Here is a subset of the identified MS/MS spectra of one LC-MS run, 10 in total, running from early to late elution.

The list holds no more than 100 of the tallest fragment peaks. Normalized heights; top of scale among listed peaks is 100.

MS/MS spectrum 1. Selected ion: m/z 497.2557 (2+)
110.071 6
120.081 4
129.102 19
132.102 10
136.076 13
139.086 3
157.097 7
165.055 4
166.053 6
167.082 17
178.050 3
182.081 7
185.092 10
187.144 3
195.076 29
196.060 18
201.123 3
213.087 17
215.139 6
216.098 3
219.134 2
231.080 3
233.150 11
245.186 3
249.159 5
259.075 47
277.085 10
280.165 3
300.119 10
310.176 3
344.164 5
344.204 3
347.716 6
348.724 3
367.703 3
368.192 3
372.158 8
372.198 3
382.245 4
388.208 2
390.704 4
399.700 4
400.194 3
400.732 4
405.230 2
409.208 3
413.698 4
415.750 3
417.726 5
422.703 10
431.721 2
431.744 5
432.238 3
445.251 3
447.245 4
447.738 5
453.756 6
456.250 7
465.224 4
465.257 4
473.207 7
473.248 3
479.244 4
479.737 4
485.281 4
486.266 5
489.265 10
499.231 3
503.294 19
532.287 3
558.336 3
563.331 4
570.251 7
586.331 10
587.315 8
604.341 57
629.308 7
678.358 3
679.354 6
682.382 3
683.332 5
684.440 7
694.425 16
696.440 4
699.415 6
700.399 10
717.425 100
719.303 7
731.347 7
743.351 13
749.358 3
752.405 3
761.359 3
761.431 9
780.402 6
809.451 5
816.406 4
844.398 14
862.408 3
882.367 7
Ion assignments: 717.425 y6; 604.341 y5; 259.075 b2-H2O; 503.294 y4; 213.087 b2-CH4SO; 844.398 b7-H2O; 743.351 b6-H2O; 233.150 y2; 422.703 b7-H2O++; 132.102 y1; 277.085 b2; 700.399 y6-NH3; 586.331 y5-H2O; 587.315 y5-NH3; 372.158 b3-H2O; 473.207 b4-H2O; 629.308 b5-H2O; 215.139 y2-H2O; 699.415 y6-H2O; 486.266 y4-NH3; 465.257 precursor-CH4SO++; 485.281 y4-H2O; 216.098 internal NT; 862.408 b7; 372.198 internal TRN; 761.359 b6; 473.248 internal TRNT
Call: EM(ox)LTRNTL
Confidence in the match: 0.99
PTMs: oxidation on M2 | Theoretical neutral mass: 992.4961 Da | Precursor error: +0.8 ppm | Protein match: E3 ubiquitin-protein ligase RNF213 (RNF213, Q63HN8) | Residues the ladder does not order: E1-M2, R5-N6
Probable co-eluting peptide: SPDPSKHLL [z=2] - 185.092 b2; 245.186 y2; 300.119 b3; 382.245 y3; 694.425 y6; 749.358 b7; 809.451 y7

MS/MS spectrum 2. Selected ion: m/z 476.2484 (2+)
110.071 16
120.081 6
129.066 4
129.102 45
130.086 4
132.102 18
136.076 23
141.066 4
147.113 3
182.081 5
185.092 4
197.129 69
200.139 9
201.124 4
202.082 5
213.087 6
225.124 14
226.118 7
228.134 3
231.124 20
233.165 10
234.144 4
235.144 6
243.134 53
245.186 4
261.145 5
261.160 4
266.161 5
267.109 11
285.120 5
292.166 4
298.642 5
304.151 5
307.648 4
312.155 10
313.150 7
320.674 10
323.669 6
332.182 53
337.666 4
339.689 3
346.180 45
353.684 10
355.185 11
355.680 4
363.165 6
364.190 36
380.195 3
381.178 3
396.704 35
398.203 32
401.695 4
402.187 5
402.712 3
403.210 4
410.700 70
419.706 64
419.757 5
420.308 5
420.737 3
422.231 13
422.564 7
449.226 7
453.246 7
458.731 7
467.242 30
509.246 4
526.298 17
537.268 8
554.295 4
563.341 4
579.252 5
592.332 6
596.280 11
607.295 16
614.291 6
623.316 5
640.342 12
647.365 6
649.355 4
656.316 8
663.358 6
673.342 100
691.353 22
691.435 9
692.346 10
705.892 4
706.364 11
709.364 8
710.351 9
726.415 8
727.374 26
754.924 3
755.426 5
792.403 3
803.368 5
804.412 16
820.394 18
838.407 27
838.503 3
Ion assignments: 673.342 b6-H2O; 410.700 b7++; 197.129 a2; 243.134 y2-H2O; 346.180 b6++; 364.190 y6++; 398.203 y3; 467.242 precursor-H2O++; 727.374 y6; 691.353 b6; 132.102 y1; 820.394 b7; 526.298 y4; 110.071 imm(H); 225.124 b2; 640.342 y5; 267.109 internal HE; 355.185 y6-H2O++; 320.674 y5++; 312.155 b3; 710.351 y6-NH3; 537.268 b5-NH3; 709.364 y6-H2O; 663.358 a6; 202.082 internal SN; 402.187 b7-NH3++; 803.368 b7-NH3; 266.161 internal KH; 623.316 y5-NH3; 261.145 y2; 554.295 b5; 337.666 b6-NH3++; 401.695 b7-H2O++; 355.680 y6-NH3++; 201.124 internal LS; 509.246 internal NKHE; 792.403 a7; 420.737 y7++; 380.195 y3-H2O
Call: (pyro)-QLSNKHEL
Confidence in the match: 0.99
PTMs: cyclisation to pyroglutamate on the N-terminus | Theoretical neutral mass: 950.4821 Da | Precursor error: +0.1 ppm | Protein match: Serine/threonine-protein kinase 10 (STK10, O94804) | Residues the ladder does not order: none

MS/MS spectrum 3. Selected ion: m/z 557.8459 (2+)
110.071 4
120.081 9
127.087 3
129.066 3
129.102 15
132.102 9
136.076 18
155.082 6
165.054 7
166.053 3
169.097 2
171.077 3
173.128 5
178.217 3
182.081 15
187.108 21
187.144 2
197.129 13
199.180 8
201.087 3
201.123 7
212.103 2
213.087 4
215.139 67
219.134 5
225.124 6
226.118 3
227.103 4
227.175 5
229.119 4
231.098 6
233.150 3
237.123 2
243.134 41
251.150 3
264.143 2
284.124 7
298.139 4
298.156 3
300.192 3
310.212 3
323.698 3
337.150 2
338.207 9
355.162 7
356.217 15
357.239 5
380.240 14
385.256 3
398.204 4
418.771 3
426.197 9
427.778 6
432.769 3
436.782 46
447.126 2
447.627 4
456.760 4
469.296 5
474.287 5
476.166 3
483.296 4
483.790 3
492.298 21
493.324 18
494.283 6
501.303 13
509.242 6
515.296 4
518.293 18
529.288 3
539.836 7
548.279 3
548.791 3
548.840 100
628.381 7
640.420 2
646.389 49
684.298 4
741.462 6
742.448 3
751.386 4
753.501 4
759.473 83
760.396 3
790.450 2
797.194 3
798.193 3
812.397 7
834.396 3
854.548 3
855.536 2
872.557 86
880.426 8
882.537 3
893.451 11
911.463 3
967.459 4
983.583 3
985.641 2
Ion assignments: 548.840 precursor-H2O++; 872.557 y7; 759.473 y6; 215.139 a2; 646.389 y5; 436.782 y7++; 243.134 b2; 492.298 b8++; 493.324 y8++; 518.293 y4; 356.217 b3; 380.240 y6++; 338.207 b3-H2O; 132.102 y1; 199.180 internal II-CO; 628.381 y5-H2O; 231.098 internal ET; 427.778 y7-H2O++; 225.124 b2-H2O; 741.462 y6-H2O; 227.175 internal II; 483.296 b8-H2O++; 213.087 internal ET-H2O; 753.501 b6; 515.296 internal KRET; 854.548 y7-H2O; 233.150 y2; 742.448 y6-NH3; 432.769 b7-H2O++; 323.698 y5++; 882.537 b7; 983.583 b8; 483.790 b8-NH3++; 855.536 y7-NH3; 985.641 y8
Call: EIILKRETL
Confidence in the match: 0.99
PTMs: none | Theoretical neutral mass: 1113.6758 Da | Precursor error: +1.3 ppm | Protein match: Chloride channel CLIC-like protein 1 (CLCC1, Q96S66) | Residues the ladder does not order: none

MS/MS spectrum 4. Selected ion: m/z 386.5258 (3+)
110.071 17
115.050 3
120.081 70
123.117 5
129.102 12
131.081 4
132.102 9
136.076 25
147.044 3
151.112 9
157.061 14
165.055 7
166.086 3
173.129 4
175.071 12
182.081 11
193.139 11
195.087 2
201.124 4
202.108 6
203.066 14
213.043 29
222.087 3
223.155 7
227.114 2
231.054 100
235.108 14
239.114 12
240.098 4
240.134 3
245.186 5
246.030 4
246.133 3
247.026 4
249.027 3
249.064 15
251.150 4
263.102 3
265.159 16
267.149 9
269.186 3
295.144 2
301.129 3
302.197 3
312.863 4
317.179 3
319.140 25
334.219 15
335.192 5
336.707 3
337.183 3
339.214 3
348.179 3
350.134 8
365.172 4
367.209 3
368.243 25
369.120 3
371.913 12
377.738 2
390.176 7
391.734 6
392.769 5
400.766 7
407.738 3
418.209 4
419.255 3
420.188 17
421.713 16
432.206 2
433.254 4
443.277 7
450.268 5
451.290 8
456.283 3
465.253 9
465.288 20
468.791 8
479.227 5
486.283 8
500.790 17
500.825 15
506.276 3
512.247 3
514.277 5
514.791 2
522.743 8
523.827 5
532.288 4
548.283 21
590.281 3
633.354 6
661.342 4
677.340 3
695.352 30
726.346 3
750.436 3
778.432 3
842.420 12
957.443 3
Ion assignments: 120.081 imm(F); 695.352 y5; 136.076 imm(Y); 319.140 y2; 548.283 y4; 110.071 imm(H); 420.188 y3; 421.713 y6++; 842.420 y6; 182.081 y1; 522.743 y8++; 350.134 internal SDF; 479.227 y7++; 514.277 internal FKTH; 201.124 b2; 173.129 a2; 957.443 y7; 367.209 internal KTH; 348.179 y5++; 301.129 y2-H2O; 677.340 y5-H2O
Call: LSDFFKTHY
Confidence in the match: 0.99
PTMs: none | Theoretical neutral mass: 1156.5553 Da | Precursor error: +0.2 ppm | Protein match: FACT complex subunit SSRP1 (SSRP1, Q08945) | Residues the ladder does not order: none

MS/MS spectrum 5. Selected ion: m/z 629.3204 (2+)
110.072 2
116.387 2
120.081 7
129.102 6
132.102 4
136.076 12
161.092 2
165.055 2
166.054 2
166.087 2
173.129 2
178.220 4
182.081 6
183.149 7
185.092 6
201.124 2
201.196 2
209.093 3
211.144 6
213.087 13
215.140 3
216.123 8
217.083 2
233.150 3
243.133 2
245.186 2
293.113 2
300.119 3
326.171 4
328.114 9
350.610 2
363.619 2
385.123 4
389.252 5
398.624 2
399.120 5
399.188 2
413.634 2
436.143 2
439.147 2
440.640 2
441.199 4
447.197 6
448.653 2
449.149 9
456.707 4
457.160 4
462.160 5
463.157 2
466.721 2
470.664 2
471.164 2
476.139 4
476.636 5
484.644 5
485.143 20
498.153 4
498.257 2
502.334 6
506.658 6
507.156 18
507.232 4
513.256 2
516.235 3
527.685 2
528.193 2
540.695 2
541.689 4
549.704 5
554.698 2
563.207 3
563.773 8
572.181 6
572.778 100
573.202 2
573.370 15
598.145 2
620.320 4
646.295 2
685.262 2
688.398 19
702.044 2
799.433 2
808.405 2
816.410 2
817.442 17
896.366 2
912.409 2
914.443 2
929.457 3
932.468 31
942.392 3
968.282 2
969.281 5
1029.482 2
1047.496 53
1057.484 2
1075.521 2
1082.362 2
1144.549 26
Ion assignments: 572.778 y10++; 1047.496 y9; 932.468 y8; 1144.549 y10; 688.398 y6; 817.442 y7; 573.370 y5; 213.087 internal PD; 328.114 internal PDD; 563.773 b10++; 183.149 a2; 502.334 y4; 211.144 b2; 185.092 internal PD-CO; 572.181 internal PDDED; 389.252 y3; 620.320 precursor-H2O++; 441.199 b4; 457.160 internal PDDE; 132.102 y1; 326.171 b3; 215.140 y2-H2O; 233.150 y2; 685.262 b6; 799.433 y7-H2O; 1029.482 y9-H2O
Call: LPDDEDALRTL
Confidence in the match: 0.99
PTMs: none | Theoretical neutral mass: 1256.6248 Da | Precursor error: +1.1 ppm | Protein match: Dystonin (DST, Q03001) | Residues the ladder does not order: none

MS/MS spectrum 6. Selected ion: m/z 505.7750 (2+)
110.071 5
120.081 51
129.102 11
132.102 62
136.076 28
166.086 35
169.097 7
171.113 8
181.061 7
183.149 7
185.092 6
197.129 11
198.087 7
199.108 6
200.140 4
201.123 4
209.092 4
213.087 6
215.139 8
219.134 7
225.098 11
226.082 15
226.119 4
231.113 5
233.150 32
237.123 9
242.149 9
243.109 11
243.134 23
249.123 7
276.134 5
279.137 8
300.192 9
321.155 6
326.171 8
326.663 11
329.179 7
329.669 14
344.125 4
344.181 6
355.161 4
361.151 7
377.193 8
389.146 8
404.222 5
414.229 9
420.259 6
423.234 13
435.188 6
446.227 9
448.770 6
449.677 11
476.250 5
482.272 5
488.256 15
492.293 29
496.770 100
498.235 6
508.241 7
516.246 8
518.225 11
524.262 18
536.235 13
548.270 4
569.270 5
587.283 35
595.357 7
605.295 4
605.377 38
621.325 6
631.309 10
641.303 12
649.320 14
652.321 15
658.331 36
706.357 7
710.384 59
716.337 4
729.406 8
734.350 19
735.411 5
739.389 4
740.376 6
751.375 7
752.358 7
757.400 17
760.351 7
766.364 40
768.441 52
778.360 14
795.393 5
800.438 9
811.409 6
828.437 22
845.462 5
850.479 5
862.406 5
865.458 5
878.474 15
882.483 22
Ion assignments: 496.770 precursor-H2O++; 768.441 y6; 120.081 imm(F); 605.377 y5; 658.331 b5-NH3; 166.086 y1; 492.293 y4; 136.076 imm(Y); 828.437 b7-NH3; 882.483 y7; 757.400 b6-NH3; 226.082 b2-NH3; 329.669 b5-NH3++; 423.234 b7++; 243.109 b2; 225.098 b2-H2O; 237.123 y2; 414.229 b7-H2O++; 389.146 b3-NH3; 171.113 internal VA; 329.179 b5-H2O++; 865.458 y7-NH3; 845.462 b7
Call: QNYLRVAF
Confidence in the match: 0.99
PTMs: none | Theoretical neutral mass: 1009.5345 Da | Precursor error: +0.9 ppm | Protein match: Ras and Rab interactor 2 (RIN2, Q8WYP3) | Residues the ladder does not order: R5-V6

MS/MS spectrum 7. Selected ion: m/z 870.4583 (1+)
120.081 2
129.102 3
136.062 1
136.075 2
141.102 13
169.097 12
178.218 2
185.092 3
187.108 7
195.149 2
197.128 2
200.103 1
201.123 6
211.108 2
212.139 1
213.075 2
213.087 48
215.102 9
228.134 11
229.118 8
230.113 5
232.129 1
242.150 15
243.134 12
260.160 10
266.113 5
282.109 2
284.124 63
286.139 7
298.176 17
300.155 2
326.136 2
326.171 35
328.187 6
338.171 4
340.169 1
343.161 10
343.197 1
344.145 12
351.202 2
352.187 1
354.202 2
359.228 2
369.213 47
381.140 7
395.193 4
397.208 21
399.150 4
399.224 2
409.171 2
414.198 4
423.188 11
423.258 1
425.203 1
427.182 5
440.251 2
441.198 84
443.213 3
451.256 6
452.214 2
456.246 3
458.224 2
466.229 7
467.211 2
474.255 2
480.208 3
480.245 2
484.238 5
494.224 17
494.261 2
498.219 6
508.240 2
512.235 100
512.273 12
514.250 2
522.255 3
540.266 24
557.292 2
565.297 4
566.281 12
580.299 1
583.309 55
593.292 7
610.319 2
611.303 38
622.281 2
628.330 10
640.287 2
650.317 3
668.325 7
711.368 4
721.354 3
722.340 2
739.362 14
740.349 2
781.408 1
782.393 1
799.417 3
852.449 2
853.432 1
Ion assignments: 512.235 b5; 441.198 internal PDID; 284.124 b3; 583.309 a6; 369.213 a4; 611.303 b6; 326.171 internal PDI; 540.266 internal PDIDV; 397.208 b4; 494.224 b5-H2O; 242.150 y2-H2O; 739.362 b7; 141.102 a2; 169.097 b2; 344.145 internal DID; 343.161 internal DVQ; 260.160 y2; 593.292 b6-H2O; 668.325 internal PDIDVQ; 328.187 internal IDV; 484.238 a5; 711.368 a7; 443.213 internal DIDV; 456.246 y4-H2O; 799.417 y7; 721.354 b7-H2O; 359.228 y3; 722.340 b7-NH3; 474.255 y4; 852.449 precursor-H2O; 781.408 y7-H2O; 853.432 precursor-NH3; 782.393 y7-NH3
Call: APDIDVQL
Confidence in the match: 0.99
PTMs: none | Theoretical neutral mass: 869.4494 Da | Precursor error: +1.8 ppm | Protein match: Ribosome biogenesis protein NOP53 (NOP53, Q9NZM5) | Residues the ladder does not order: none

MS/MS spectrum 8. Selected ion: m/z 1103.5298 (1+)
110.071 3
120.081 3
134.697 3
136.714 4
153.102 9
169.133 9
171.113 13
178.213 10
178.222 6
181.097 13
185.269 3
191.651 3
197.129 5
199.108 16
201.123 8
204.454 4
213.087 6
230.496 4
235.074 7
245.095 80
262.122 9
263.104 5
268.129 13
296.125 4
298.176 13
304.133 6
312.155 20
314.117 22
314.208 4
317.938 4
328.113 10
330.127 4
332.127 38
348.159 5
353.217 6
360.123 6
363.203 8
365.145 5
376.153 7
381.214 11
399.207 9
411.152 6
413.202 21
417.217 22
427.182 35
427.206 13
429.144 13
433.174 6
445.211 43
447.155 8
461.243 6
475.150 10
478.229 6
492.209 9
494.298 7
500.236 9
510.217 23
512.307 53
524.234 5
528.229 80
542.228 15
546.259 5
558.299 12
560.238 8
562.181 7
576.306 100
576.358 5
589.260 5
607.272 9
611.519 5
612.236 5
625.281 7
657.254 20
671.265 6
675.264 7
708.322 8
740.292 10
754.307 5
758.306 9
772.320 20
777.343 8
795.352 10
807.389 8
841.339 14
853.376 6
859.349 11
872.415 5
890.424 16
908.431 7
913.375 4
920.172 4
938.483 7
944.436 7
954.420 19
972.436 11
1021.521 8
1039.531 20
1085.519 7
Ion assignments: 576.306 y5; 528.229 b5; 512.307 y5-CH4SO; 445.211 internal PM(ox)SL; 332.127 internal PM(ox)S; 427.182 internal PVDD; 510.217 b5-H2O; 314.117 internal PM(ox)S-H2O; 413.202 b4; 312.155 internal PVD; 772.320 b7; 1039.531 precursor-CH4SO; 954.420 b9-H2O; 199.108 b2; 841.339 b8-H2O; 171.113 a2; 298.176 b3; 558.299 y5-H2O; 972.436 b9; 859.349 b8; 795.352 b8-CH4SO; 328.113 internal DDP; 475.150 internal DDPM(ox); 607.272 b6-H2O; 500.236 a5; 447.155 internal DPM(ox)S; 708.322 b7-CH4SO; 938.483 y9-CH4SO; 1085.519 precursor-H2O; 908.431 b9-CH4SO; 625.281 b6; 944.436 a9; 360.123 internal DPM(ox); 671.265 internal PVDDPM(ox); 461.243 y4-H2O; 348.159 internal M(ox)SL; 754.307 b7-H2O; 524.234 internal PVDDP; 314.208 y3-H2O; 330.127 internal VDD
Call: TPVDDPM(ox)SLL
Confidence in the match: 0.99
PTMs: oxidation on M7 | Theoretical neutral mass: 1102.5216 Da | Precursor error: +0.8 ppm | Protein match: DNA-binding protein inhibitor ID-2 (ID2, Q02363) | Residues the ladder does not order: T1-P2

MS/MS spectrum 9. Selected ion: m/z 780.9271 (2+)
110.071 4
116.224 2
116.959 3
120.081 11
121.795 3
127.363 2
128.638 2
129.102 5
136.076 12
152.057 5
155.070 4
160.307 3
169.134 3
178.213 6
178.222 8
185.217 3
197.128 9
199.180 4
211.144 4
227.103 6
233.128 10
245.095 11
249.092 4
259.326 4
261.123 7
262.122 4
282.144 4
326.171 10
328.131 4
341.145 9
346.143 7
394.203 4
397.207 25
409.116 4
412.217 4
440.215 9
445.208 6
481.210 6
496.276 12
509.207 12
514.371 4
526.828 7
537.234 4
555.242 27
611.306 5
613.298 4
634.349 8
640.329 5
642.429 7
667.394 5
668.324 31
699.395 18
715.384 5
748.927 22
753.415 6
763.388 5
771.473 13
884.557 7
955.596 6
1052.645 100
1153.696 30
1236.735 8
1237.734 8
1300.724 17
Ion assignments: 1052.645 y9; 1153.696 y10; 748.927 precursor-CH4SO++; 699.395 y12++; 1300.724 y11; 771.473 y6; 136.076 imm(Y); 509.207 b4; 245.095 internal PM(ox); 233.128 a2; 1237.734 y11-CH4SO isotope; 1236.735 y11-CH4SO; 884.557 y7; 346.143 internal PM(ox)T; 642.429 y5; 261.123 b2; 526.828 y9++; 955.596 y8; 481.210 a4; 445.208 b4-CH4SO; 667.394 y12-CH4SO++; 715.384 b12++; 514.371 y4; 328.131 internal PM(ox)T-H2O; 249.092 internal M(ox)T; 613.298 b6-CH4SO
Call: YPM(ox)TPAIEQRLIL
Confidence in the match: 0.99
PTMs: oxidation on M3 | Theoretical neutral mass: 1559.8382 Da | Precursor error: +1.0 ppm | Protein match: DDB1- and CUL4-associated factor 1 (DCAF1, Q9Y4B6) | Residues the ladder does not order: R10-I12

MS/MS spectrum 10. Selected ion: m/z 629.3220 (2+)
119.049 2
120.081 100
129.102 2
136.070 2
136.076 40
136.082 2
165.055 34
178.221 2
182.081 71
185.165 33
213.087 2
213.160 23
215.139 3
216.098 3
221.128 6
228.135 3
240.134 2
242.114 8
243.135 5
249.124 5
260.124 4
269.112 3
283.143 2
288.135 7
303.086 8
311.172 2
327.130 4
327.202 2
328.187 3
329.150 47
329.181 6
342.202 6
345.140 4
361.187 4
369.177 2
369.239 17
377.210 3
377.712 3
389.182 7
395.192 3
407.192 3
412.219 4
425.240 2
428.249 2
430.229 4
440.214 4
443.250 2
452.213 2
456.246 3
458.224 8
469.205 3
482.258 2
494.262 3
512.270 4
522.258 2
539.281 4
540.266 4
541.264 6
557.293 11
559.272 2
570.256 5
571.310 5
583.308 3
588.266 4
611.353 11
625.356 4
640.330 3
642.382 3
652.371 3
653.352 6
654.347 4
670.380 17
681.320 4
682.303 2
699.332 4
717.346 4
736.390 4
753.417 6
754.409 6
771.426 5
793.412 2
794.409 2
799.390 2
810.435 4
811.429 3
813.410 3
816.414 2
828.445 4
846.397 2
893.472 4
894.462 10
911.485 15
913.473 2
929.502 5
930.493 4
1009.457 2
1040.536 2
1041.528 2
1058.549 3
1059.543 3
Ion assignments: 120.081 imm(F); 182.081 y1; 329.150 y2; 136.076 imm(Y); 185.165 a2; 213.160 b2; 670.380 b6; 911.485 b9-H2O; 557.293 b5; 242.114 internal TGT-H2O; 458.224 internal LETN; 653.352 b6-NH3; 221.128 internal TF-CO; 329.181 internal TNL; 342.202 b3; 753.417 b7-H2O; 249.124 internal TF; 771.426 b7; 243.135 internal LE; 929.502 b9; 570.256 y5-H2O; 540.266 b5-NH3; 810.435 b8-H2O; 539.281 b5-H2O; 327.130 internal ETN-H2O; 430.229 internal TNLT; 345.140 internal ETN; 260.124 internal TGT; 588.266 y5; 828.445 b8; 1059.543 b10-NH3; 407.192 internal TGTF; 216.098 internal TN; 228.135 internal NL; 642.382 a6; 215.139 internal LT; 469.205 y4-H2O; 652.371 b6-H2O; 1058.549 b10-H2O; 311.172 internal TNL-H2O; 443.250 b4; 425.240 b4-H2O
Call: VLETNLTGTFY
Confidence in the match: 0.99
PTMs: none | Theoretical neutral mass: 1256.6289 Da | Precursor error: +0.5 ppm | Protein match: Peroxisomal trans-2-enoyl-CoA reductase (PECR, Q9BY49) | Residues the ladder does not order: V1-L2

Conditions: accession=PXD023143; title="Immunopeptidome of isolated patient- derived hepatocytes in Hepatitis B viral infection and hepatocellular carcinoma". Sample from Homo sapiens. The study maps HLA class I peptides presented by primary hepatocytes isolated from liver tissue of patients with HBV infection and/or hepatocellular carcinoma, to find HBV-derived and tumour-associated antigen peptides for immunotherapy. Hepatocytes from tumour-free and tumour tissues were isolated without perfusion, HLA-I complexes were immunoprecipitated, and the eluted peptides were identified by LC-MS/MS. The samples were not digested with a protease. Tandem mass spectra were obtained on Orbitrap Fusion Lumos by means of HCD fragmentation.